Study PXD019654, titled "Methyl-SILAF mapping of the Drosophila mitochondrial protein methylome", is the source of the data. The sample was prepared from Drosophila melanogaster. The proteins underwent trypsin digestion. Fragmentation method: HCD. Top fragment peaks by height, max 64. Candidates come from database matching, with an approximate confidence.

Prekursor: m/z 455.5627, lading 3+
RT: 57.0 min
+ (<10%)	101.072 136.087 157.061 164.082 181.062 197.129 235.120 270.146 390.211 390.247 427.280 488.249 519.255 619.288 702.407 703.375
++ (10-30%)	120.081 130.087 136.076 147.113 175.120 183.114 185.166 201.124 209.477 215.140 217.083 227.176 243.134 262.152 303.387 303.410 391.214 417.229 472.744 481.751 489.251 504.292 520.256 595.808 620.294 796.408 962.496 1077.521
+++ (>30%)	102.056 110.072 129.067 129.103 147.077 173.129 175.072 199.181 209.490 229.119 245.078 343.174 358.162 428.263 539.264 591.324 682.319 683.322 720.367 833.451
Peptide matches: {"SSIDEIESNKSR": "secure, 99%"}
Modifications: none | Formula: C54H93N17O24 | Mass error: +6.1 ppm | Explained intensity: 37% | Cleavages seen: 10 of 11 | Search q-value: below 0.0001 | Order not shown by the fragments: none
Ions assigned:
102.056  immonium E
147.077  a2
157.061  b2-H2O
175.072  b2
175.120  y1
262.152  y2
270.146  b3-H2O
358.162  int IDE
390.247  y3
417.229  y7 2+
472.744  y8-H2O 2+
481.751  y8 2+
504.292  y4
539.264  y9 2+
591.324  y5
595.808  y10 2+
720.367  y6
833.451  y7
962.496  y8
1077.521  y9